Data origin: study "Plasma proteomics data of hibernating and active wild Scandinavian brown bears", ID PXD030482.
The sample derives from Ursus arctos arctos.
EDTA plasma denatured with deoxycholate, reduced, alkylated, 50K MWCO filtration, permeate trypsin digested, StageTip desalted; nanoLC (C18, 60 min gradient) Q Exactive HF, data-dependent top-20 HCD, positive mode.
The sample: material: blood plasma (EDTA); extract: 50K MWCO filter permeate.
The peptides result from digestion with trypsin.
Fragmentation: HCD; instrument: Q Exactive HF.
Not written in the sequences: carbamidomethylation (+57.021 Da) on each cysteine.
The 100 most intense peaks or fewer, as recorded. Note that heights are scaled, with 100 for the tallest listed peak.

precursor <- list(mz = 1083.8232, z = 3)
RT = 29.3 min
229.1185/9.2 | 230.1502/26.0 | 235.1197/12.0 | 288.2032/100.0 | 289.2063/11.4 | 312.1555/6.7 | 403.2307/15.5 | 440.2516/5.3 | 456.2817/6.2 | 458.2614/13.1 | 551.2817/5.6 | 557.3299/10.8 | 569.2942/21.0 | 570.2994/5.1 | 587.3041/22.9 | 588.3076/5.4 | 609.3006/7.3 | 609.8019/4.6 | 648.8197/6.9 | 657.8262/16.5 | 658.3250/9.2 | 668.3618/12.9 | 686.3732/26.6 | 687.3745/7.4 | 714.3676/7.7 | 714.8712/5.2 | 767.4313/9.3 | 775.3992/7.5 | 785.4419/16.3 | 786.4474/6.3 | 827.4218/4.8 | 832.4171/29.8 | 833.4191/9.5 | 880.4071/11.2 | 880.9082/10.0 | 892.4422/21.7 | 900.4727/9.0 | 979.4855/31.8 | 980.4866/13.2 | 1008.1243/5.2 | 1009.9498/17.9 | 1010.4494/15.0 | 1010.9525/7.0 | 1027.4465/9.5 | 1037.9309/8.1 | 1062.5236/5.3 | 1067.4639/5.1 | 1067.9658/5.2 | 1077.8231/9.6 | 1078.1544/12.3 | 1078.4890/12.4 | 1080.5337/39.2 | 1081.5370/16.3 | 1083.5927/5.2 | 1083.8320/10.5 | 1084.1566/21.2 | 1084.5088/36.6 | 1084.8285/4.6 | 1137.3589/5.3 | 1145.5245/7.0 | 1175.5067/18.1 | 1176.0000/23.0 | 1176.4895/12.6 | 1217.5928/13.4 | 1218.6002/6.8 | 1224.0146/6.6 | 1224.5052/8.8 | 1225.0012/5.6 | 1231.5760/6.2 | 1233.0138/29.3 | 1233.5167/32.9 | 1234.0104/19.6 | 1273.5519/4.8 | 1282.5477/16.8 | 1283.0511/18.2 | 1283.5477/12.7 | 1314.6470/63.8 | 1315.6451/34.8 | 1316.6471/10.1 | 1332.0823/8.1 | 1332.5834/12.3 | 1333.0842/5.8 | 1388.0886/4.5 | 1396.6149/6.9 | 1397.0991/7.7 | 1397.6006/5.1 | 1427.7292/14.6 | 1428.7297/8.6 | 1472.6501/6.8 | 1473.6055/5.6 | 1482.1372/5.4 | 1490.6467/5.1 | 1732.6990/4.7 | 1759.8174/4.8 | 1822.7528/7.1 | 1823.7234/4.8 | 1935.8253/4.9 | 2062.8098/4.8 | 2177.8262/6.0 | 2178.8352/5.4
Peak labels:
288.20: y2
403.23: y3
775.40: y7
832.42: y8
979.49: y9
1080.53: y10
1217.59: y11
609.30: y11++
1314.65: y12
657.83: y12++
1427.73: y13
714.37: y13++
1759.82: y16
880.41: y16++
1009.95: y19++
1067.46: y20++
1175.51: y22++
1233.01: y23++
1282.55: y24++
1332.08: y25++
1396.61: y26++
229.12: b2
458.26: b4
587.30: b5
686.37: b6
785.44: b7
900.47: b8
1231.58: b11
1490.65: b14
1935.83: b18
1062.52: y10-H2O
648.82: y12-H2O++
1224.01: y23-H2O++
1273.55: y24-H2O++
1388.09: y26-NH3++
312.16: b3-H2O
440.25: b4-H2O
569.29: b5-H2O
668.36: b6-H2O
767.43: b7-H2O
1472.65: b14-H2O
1077.82: precursor-H2O+++
230.15: int. TK
235.12: int. PH
456.28: int. KEVV
289.21: y2 M+1
570.30: b5-H2O M+1
588.31: b5 M+1
609.80: y11++ M+1
658.33: y12++ M+1
687.37: b6 M+1
714.87: y13++ M+1
786.45: b7 M+1
833.42: y8 M+1
880.91: y16++ M+1
980.49: y9 M+1
1010.45: y19++ M+1
1010.95: y19++ M+2
1067.97: y20++ M+1
1078.15: precursor-H2O+++ M+1
1078.49: precursor-H2O+++ M+2
1081.54: y10 M+1
1176.00: y22++ M+1
1218.60: y11 M+1
1233.52: y23++ M+1
1234.01: y23++ M+2
1283.05: y24++ M+1
1283.55: y24++ M+2
1315.65: y12 M+1
1316.65: y12 M+2
1332.58: y25++ M+1
1333.08: y25++ M+2
1428.73: y13 M+1
Match: EVTKEVVN[Deamidated]SEDGSDCGDLPHTFGGSLDDIR
Reliability: very high
Bonds covered: 18 of 29
Neutral mass: 3248.448 Da